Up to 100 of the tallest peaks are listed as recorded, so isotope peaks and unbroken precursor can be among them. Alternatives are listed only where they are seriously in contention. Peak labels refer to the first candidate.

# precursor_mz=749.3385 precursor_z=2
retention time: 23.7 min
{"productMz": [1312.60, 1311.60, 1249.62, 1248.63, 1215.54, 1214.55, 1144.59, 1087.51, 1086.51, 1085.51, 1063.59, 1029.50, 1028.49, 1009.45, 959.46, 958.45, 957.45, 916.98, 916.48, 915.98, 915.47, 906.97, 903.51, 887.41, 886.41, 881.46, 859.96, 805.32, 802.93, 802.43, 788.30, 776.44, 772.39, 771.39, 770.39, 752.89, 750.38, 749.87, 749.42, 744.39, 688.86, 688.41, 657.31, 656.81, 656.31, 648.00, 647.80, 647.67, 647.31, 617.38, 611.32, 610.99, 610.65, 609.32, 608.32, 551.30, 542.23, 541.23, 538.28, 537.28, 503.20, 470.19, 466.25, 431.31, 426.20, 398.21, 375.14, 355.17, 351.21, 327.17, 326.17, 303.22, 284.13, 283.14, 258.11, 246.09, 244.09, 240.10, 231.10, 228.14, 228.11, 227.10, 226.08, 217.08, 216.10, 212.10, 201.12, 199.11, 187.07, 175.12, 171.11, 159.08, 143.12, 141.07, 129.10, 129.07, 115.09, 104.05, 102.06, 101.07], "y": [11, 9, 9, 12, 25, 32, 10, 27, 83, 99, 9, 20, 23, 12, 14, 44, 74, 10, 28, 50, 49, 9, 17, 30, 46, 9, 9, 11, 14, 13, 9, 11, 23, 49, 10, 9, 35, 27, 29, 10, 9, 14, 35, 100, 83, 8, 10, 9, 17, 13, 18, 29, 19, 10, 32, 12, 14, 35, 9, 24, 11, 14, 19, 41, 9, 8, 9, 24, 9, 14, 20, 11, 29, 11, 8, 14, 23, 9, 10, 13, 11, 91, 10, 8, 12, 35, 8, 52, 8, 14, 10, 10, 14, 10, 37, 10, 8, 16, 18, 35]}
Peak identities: y1 +R = 175.12 | y4 +GYA = 466.25 | y5 +A = 537.28 | y6 +A = 608.32 | y7 +Y = 771.39 | y8 +D = 886.41 | y9 +A = 957.45 | y10 +A = 1028.49 | y11 +G = 1085.51 | y12 +E = 1214.55 | y13 +P = 1311.60 | y13^2+ = 656.31 | b2 +AD = 187.07 | b3 +P = 284.13 | b5 +EG = 470.19 | b6 +A = 541.23 | a2 = 159.08 | int(EGA-H2O) = 240.10 | int(EGA) = 258.11 | int(PEGA) = 355.17 | int(PEGAA) = 426.20 | E immonium = 102.06 | y5 13C = 538.28 | b6 13C = 542.23 | y6 13C = 609.32 | y13^2+ 13C = 656.81 | y13^2+ 13C2 = 657.31 | y7 13C = 772.39 | y8 13C = 887.41 | y9 13C = 958.45 | y9 13C2 = 959.46 | y10 13C = 1029.50 | y11 13C = 1086.51 | y11 13C2 = 1087.51 | y12 13C = 1215.54 | y13 13C = 1312.60
Peptide: ADPEGAADYAAGYAR
Certainty: firm
Alternatives: -
PTMs: none | Elemental formula: C64H92N18O24 | Mass error: +6.2 ppm | Share of listed intensity explained: 50% | Backbone bonds with an ion: 11 of 14 | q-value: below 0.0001 | Neutral mass: 1496.662 Da | Residues the ladder does not order: A1-D2, G12-A14

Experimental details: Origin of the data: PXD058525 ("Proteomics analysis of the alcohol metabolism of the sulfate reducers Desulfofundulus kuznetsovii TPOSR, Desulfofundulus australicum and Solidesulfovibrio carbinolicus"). Experimental condition: material: cells; genotype: wild type; treatment: electron donor: methanol; dose: 20 mM; medium: sulfate basal medium with cobalt and vitamin B12; time: mid-exponential phase. Protease: trypsin. Instrument: Orbitrap Exploris 480 (fragmentation by HCD).